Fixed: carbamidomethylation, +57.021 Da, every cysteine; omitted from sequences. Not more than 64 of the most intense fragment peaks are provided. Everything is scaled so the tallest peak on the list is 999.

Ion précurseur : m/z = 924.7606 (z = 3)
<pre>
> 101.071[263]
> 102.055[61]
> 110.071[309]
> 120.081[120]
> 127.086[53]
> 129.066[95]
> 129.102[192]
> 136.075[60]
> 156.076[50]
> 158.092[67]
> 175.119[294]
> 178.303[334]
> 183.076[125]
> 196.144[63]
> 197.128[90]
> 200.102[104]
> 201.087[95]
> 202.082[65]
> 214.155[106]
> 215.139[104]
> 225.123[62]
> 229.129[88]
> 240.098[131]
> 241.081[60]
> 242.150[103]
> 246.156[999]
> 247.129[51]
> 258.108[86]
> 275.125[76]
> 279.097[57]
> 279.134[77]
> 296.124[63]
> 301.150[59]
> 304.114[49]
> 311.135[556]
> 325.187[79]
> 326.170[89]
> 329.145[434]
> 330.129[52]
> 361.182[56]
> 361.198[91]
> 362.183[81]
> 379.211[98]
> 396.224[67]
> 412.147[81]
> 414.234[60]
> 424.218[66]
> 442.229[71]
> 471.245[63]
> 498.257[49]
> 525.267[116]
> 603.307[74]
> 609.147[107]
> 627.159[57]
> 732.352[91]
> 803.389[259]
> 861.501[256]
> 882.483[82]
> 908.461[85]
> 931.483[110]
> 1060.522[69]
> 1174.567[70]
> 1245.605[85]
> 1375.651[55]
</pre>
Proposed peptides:
#1 QIHHM(ox)M(ox)AFIEQEANEKAEEIDAR (99%)
Molecular formula: C116H182N34O41S2
Precursor mass error: -1.6 ppm
Bond coverage: 12 of 22
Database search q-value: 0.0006
From protein: Uncharacterized protein (O3P69_015884, A0AAW0T7W8)
Protein positions: 11-33
Species: Scylla paramamosain
Measured neutral mass: 2771.260 Da
Labelled peaks:
| m/z | ion |
|---|---|
| 101.07 | a1 |
| 102.06 | immonium E |
| 110.07 | immonium H |
| 120.08 | immonium F |
| 158.09 | y1-NH3 |
| 175.12 | y1 |
| 183.08 | internal EA-H2O |
| 201.09 | internal EA |
| 214.16 | a2 |
| 225.12 | b2-NH3 |
| 229.13 | y2-NH3 |
| 240.10 | internal EQ-H2O |
| 242.15 | b2 |
| 246.16 | y2 |
| 247.13 | internal HH-CO |
| 258.11 | internal EQ |
| 275.13 | internal HH |
| 311.14 | internal QEA-H2O |
| 329.15 | internal QEA |
| 330.13 | internal AEE |
| 361.18 | y3 |
| 361.20 | b3-H2O |
| 362.18 | b3-NH3 |
| 379.21 | b3 |
| 498.26 | b4-H2O |
| 603.31 | y5 |
| 732.35 | y6 |
| 803.39 | y7 |
| 931.48 | y8 |
| 1060.52 | y9 |
| 1174.57 | y10 |
| 1245.61 | y11 |

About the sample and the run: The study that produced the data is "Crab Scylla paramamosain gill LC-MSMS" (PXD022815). The specimen is from Scylla paramamosain. The enzyme used for digestion was trypsin. Acquisition: HCD on Orbitrap Fusion Lumos.